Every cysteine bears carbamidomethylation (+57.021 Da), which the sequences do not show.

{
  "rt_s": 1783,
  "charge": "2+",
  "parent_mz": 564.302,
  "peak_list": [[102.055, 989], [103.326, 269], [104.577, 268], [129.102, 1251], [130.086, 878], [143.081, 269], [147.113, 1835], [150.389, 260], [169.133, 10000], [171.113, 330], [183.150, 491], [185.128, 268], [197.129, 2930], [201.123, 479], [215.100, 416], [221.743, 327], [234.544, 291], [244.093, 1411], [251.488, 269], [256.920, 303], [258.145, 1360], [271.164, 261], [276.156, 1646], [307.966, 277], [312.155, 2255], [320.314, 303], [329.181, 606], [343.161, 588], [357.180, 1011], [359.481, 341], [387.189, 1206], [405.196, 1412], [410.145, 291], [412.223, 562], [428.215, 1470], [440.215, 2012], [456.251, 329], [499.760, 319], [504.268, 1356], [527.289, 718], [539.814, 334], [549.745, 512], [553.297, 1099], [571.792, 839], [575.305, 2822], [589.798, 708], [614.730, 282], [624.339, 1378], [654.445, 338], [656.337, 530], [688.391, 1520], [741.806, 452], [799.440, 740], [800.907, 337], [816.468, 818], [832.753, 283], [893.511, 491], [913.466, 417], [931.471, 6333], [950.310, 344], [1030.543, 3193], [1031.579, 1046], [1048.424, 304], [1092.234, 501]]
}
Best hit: PVDQIAVEEK
Reliability: 99%
Chemical formula: C49H82N12O18; Explained intensity: 76%; Observed mass: 1126.589 Da; Order not fixed by the main ion series: none
What each peak is:
- Imm-E, 102.055
- y1-H2O+, 129.102
- y1-NH3+, 130.086
- y1+, 147.113
- a2+, 169.133
- internal AV, 171.113
- internal IA, 185.128
- b2+, 197.129
- internal DQ, 244.093
- y2-H2O+, 258.145
- y2+, 276.156
- b3+, 312.155
- internal VDQ, 343.161
- internal DQI, 357.180
- y3-H2O+, 387.189
- y3+, 405.196
- a4+, 412.223
- internal DQIA, 428.215
- b4+, 440.215
- y4+, 504.268
- b5+, 553.297
- y5+, 575.305
- b6+, 624.339
- y6+, 688.391
- y8-H2O+, 913.466
- y8+, 931.471
- y9+, 1030.543

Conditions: Material from Homo sapiens was analysed. enzyme=trypsin. The data were collected using HCD fragmentation.